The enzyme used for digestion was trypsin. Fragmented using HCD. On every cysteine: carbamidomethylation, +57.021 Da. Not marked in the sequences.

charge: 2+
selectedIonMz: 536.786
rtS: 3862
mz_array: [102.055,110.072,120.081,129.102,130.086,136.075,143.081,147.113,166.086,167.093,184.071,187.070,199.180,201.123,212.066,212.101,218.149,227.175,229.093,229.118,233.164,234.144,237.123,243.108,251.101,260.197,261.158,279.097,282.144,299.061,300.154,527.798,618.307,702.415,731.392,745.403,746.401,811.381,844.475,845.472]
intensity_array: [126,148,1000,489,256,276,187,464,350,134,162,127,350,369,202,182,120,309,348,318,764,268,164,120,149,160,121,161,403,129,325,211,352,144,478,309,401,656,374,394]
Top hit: NNLLNDEIK
Confidence: 0.99
Elemental formula: C45H77N13O17; Matched intensity: 30%; Backbone bonds with an ion: 5 of 8; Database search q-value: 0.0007; Order not fixed by the main ion series: N5-E7
What each peak is: 147.113 y1 +K, 260.197 y2 +I, 618.307 y5 +NDE, 731.392 y6 +L, 844.475 y7 +L, 229.093 b2 +NN, 129.102 y1-H2O, 130.086 y1-NH3, 212.066 b2-NH3, 102.055 imm. E, 845.472 y7 iso1